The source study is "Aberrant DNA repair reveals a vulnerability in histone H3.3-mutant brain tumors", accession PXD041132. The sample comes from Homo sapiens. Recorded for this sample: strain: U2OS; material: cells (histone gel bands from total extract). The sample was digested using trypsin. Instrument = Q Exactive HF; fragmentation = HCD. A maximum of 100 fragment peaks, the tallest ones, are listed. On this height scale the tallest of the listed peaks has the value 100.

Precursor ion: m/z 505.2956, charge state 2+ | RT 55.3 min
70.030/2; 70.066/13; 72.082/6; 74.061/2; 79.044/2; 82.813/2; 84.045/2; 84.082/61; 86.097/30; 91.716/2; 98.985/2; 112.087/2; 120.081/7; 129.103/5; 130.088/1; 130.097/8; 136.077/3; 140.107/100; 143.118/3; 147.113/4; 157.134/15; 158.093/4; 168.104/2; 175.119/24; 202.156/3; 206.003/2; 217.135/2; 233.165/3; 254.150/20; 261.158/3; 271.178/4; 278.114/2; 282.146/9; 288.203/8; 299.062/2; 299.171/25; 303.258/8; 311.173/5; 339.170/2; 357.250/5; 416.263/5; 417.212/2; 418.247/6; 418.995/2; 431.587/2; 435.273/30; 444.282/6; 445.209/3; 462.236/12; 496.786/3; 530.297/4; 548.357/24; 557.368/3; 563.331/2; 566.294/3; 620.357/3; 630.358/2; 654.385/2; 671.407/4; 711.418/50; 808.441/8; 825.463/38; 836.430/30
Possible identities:
#1 K(prop)NYIFLR	80%
#2 (prop)-KNYIFLR	10%
Same sequence; the site is what is uncertain.
Species: Homo sapiens
Peak annotations, taking the likeliest candidate: 175.119: y1, 288.203: y2, 435.273: y3, 548.357: y4, 711.418: y5, 825.463: y6, 299.171: b2, 462.236: b3, 158.093: y1-NH3, 808.441: y6-NH3, 282.146: b2-NH3, 445.209: b3-NH3, 157.134: a1, 271.178: a2, 496.786: precursor-NH3²⁺, 233.165: internal IF-CO, 261.158: internal IF, 278.114: internal NY, 86.097: L/I immonium, 112.087: R-NH3 immonium, 120.081: F immonium, 136.077: Y immonium